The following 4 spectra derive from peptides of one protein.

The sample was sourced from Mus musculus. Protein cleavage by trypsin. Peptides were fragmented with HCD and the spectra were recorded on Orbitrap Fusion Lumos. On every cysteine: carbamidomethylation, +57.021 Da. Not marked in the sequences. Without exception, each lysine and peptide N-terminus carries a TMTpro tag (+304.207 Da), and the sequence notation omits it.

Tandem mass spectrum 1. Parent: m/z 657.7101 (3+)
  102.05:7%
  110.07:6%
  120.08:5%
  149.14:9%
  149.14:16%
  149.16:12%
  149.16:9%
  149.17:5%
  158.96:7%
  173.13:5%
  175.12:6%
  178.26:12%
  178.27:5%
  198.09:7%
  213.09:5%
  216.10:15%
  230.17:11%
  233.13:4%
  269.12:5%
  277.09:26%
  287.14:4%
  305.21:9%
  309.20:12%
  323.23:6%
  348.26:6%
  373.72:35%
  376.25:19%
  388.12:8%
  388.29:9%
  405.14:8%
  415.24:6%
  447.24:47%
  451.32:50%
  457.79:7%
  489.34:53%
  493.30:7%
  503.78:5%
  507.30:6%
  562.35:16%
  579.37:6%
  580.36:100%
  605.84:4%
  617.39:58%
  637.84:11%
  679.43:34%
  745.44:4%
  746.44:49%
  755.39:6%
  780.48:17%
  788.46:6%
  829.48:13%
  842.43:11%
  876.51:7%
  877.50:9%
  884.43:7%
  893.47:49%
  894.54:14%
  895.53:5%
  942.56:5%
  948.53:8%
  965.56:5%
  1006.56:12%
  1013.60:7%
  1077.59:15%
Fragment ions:
mz,ion
451.32,y1 +K
580.36,y2 +E
679.43,y3 +V
780.48,y4 +T
965.56,y6 +AN
376.25,b1 +A
489.34,b2 +L
617.39,b3 +Q
746.44,b4 +E
893.47,b5 +M[Oxidation]
1006.56,b6 +L
1077.59,b7 +A
562.35,y2-H2O
876.51,y5-H2O
877.50,y5-NH3
948.53,y6-NH3
829.48,b5-CH4SO
942.56,b6-CH4SO
1013.60,b7-CH4SO
348.26,a1
198.09,int. NT-H2O
216.10,int. NT
269.12,int. ANT-H2O
277.09,int. EM[Oxidation]
287.14,int. ANT
405.14,int. QEM[Oxidation]
102.05,E immonium
305.21,whole tag
Peptide matches:
- ALQEM[Oxidation]LANTVEK | 99%

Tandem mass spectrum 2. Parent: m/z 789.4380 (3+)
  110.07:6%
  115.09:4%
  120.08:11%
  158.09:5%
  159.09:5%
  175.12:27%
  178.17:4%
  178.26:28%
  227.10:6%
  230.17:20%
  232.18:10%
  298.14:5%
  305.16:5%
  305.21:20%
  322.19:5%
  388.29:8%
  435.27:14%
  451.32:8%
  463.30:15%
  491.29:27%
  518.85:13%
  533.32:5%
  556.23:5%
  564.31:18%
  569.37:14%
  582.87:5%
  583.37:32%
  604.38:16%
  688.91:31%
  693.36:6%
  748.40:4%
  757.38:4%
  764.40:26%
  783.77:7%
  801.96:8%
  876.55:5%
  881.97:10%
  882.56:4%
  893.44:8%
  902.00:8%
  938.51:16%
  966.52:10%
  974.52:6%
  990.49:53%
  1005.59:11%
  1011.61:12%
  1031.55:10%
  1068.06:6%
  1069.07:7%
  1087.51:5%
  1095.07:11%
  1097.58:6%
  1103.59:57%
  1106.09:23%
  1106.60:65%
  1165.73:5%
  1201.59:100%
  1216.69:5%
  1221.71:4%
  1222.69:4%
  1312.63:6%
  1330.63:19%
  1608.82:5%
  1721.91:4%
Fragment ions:
mz,ion
175.12,y1 +R
322.19,y2 +F
435.27,y3 +L
564.31,y4 +E
693.36,y5 +E
764.40,y6 +A
893.44,y7 +E
990.49,y8 +P
1201.59,y10 +PN
1330.63,y11 +E
881.97,y12++ +K
938.51,y13++ +L
491.29,b1 +W
604.38,b2 +L
518.85,b3++ +K
1165.73,b4 +E
583.37,b4++
688.91,b6++ +PN
801.96,b8++ +PE
902.00,b10++ +AE
966.52,b11++ +E
158.09,y1-NH3
305.16,y2-NH3
1087.51,y9-NH3
1312.63,y11-H2O
463.30,a1
783.77,prec-NH3+++
227.10,int. EP
298.14,int. PEA
556.23,int. PEAEE
120.08,F immonium
159.09,W immonium
305.21,whole tag
Peptide matches:
- WLKEPNPEAEELFR | 99%

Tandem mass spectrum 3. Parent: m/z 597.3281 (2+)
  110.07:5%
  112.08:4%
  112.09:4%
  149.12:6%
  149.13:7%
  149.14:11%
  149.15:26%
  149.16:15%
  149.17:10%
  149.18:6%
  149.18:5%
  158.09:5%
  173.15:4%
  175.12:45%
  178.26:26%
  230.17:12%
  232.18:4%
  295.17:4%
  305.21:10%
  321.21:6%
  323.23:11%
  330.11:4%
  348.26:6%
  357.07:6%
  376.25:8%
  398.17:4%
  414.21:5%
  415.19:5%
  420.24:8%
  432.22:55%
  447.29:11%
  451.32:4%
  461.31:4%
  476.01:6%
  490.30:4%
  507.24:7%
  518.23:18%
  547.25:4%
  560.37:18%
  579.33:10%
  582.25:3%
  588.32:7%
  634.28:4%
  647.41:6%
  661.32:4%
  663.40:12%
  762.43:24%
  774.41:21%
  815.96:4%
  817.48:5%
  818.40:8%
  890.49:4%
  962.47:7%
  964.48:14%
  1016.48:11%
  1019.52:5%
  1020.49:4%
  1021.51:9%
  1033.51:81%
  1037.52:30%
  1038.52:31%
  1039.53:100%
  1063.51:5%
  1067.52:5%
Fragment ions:
mz,ion
175.12,y1 +R
432.22,y3 +QE
547.25,y4 +D
634.28,y5 +S
818.40,y7 +AI
376.25,b1 +A
447.29,b2 +A
560.37,b3 +I
647.41,b4 +S
762.43,b5 +D
890.49,b6 +Q
1019.52,b7 +E
158.09,y1-NH3
414.21,y3-H2O
415.19,y3-NH3
348.26,a1
588.32,prec-H2O++
112.09,R-NH3 immonium
305.21,whole tag
Peptide matches:
- AAISDQER | 99%

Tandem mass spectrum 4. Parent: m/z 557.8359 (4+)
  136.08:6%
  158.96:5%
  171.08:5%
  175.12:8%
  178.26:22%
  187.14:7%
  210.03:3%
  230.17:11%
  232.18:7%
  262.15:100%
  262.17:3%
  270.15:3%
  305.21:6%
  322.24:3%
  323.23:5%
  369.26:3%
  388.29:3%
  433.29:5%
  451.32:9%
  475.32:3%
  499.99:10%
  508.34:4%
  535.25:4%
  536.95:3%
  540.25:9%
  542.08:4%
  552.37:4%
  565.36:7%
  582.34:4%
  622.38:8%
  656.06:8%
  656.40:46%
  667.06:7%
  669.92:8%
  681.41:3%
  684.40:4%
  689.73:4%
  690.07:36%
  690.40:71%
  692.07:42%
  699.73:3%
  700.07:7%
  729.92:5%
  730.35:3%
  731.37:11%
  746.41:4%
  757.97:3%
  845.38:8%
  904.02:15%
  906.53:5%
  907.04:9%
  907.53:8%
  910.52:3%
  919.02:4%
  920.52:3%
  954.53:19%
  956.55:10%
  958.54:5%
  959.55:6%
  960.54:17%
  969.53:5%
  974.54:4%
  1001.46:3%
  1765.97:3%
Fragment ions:
mz,ion
175.12,y1 +R
262.15,y2 +S
535.25,y5 +ASD
731.37,y7 +PV
582.34,y8++ +K
746.41,y11++ +QAE
369.26,b1++ +K
433.29,b2++ +Q
499.99,b5+++ +AEK
565.36,b7+++ +PV
656.40,b10+++ +ASD
305.21,whole tag
Peptide matches:
- KQAEKPVASDSR | 99%

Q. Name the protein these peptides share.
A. Ryanodine receptor 2 (Ryr2, E9Q401).